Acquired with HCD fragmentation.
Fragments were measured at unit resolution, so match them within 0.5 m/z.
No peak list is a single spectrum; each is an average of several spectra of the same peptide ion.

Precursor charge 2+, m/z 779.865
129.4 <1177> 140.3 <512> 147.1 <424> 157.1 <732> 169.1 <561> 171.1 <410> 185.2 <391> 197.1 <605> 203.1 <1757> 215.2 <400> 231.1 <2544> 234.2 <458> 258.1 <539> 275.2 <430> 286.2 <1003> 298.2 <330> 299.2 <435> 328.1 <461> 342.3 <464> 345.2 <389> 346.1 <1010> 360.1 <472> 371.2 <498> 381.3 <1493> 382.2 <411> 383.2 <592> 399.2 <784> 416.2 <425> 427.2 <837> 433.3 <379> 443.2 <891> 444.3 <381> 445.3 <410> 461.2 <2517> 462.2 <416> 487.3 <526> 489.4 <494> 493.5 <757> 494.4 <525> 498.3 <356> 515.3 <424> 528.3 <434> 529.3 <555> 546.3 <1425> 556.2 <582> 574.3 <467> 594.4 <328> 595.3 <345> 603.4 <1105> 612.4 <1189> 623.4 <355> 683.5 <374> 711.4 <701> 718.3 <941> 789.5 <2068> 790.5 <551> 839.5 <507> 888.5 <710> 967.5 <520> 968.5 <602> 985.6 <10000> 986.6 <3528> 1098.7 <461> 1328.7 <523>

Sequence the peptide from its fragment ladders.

The precursor at m/z 779.865 with charge 2+ has a neutral mass of 1557.715 Da.

y series | from C-terminus | start H2O + H+ (19.018):
y1 147.1: +128.1 = K/Q
y2 275.2: +128.1 = K/Q
y4 489.4: +214.2 = possibly D + V, or L/I + T (order not shown)
y5 603.4: +114.0 = N
y6 718.3: +114.9 = D
y7 789.5: +71.2 = A
y8 888.5: +99.0 = V
y9 985.6: +97.1 = P
y10 1098.7: +113.1 = L/I
y12 1328.7: +230.0 = possibly D + D, or E + T, or M + V (order not shown)
The gap from the last y ion to the whole peptide (MH+) is 230.0, which corresponds to possibly D + D, or E + T, or M + V (order not shown)

The b ladder begins at 1.007 (a proton) and is read from the N-terminus:
b2 231.1: +230.1 = possibly D + D, or E + T, or M + V (order not shown)
b3 346.1: +115.0 = D
b4 461.2: +115.1 = D
b5 574.3: +113.1 = L/I

Result: [230.1]DDLPVADN[214.2](K/Q)(K/Q), incomplete where a mass is shown. Each L may be isoleucine.

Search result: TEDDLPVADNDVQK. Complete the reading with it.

230.1 = TE (calculated 230.090)
214.2 = DV (calculated 214.095)
Whole peptide: calculated 1557.716 Da, measured 1557.715.

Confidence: 99%
Matched peaks: 147.1: y1, 203.1: a2, 231.1: b2, 258.1: y2-NH3, 275.2: y2, 328.1: b3-H2O, 346.1: b3, 433.3: a4, 443.2: b4-H2O, 461.2: b4, 462.2: b4 iso1, 489.4: y4, 546.3: a5, 556.2: b5-H2O, 574.3: b5, 603.4: y5, 718.3: y6, 789.5: y7, 790.5: y7 iso1, 888.5: y8, 967.5: y9-H2O, 968.5: y9-NH3, 985.6: y9, 986.6: y9 iso1, 1098.7: y10, 1328.7: y12